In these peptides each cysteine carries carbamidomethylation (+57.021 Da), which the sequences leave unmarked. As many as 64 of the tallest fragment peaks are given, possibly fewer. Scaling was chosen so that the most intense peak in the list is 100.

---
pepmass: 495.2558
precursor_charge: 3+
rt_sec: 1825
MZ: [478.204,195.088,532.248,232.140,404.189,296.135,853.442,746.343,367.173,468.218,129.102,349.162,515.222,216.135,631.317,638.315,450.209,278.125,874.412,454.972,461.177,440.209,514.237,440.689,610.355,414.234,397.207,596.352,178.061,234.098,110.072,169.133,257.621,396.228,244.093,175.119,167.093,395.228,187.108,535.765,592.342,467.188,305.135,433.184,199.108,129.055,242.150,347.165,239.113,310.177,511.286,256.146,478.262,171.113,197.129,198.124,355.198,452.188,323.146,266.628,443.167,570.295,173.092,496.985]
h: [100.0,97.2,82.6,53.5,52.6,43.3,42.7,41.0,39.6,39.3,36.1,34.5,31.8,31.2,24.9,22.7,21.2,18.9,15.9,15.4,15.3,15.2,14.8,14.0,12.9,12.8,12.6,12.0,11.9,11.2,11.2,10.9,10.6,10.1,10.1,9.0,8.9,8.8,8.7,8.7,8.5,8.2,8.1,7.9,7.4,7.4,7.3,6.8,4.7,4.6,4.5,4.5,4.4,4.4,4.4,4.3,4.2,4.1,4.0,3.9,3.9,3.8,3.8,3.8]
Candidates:
* SKPTPVQDVQGDGR: confident, 99%
PTMs: none | Formula: C61H102N20O23 | From protein: Platelet-activating factor acetylhydrolase IB subunit alpha1 (PAFAH1B3, Q15102) | Residues: 9-22 | Protein's organism: Homo sapiens | Measured neutral mass: 1482.746 Da | Order not shown by the fragments: S1-K2, P3-T4
Labelled peaks:
int PV-CO: 169.133
y1: 175.119
int PV: 197.129
b2-H2O: 198.124
b2-NH3: 199.108
b2: 216.135
y2: 232.140
int QD: 244.093
b5++: 256.146
y5-H2O++: 257.621
y5++: 266.628
y3: 347.165
int PTPV: 395.228
b4-H2O: 396.228
b4-NH3: 397.207
y4: 404.189
b4: 414.234
b5: 511.286
y5-H2O: 514.237
y5-NH3: 515.222
y5: 532.248
y10++: 535.765
b6-H2O: 592.342
b6: 610.355
y6: 631.317
int PTPVQD: 638.315
y7: 746.343
b8: 853.442

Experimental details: In terms of species, the sample is from Homo sapiens. The data were collected using HCD fragmentation.